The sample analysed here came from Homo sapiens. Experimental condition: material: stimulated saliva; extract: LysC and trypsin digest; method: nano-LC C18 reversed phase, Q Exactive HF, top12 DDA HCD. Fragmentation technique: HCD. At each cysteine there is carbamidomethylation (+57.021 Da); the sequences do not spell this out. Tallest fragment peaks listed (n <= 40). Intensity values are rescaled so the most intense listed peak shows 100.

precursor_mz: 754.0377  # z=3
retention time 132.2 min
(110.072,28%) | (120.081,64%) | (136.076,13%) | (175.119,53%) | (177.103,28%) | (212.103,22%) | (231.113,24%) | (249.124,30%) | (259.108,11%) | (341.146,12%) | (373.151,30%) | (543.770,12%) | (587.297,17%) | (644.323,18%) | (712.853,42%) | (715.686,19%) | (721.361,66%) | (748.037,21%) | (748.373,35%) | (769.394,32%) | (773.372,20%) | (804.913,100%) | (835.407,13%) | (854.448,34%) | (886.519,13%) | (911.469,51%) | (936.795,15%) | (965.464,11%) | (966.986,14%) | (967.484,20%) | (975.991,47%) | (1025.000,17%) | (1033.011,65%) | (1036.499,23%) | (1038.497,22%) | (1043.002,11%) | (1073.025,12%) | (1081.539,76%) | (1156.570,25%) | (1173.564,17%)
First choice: PPNENVAIHNPFRPWWER isolated at M+1
Certainty: good, 90%
Alternative assignments: none found
Modified residues: none
Calculated mass: 2258.1134 Da
Matched intensity: 78%
Backbone bonds with an ion: 12 of 17
Neutral mass: 2259.091 Da (M+1 peak)
Order taken from the database: P11-R13, P14-E17
Fragment matches: H immonium at 110.072, F immonium at 120.081, y1 at 175.119, b2-H2O at 177.103, internal-PN at 212.103, internal-PNE at 341.146, b10^2 at 543.770, y8^2 at 587.297, y9^2 at 644.323, y10^2 at 712.853, y17^3 at 721.361, parent-NH3^3 at 748.037, parent-NH3^3 13C at 748.373, y11^2 at 769.394, y5 at 773.372, y12^2 at 804.913, y13^2 at 854.448, y14^2 at 911.469, y15-H2O^2 at 966.986, y15-NH3^2 at 967.484, y15^2 at 975.991, y16^2 at 1033.011, b17^2 at 1043.002, y17-NH3^2 at 1073.025, y17^2 at 1081.539, y8-NH3 at 1156.570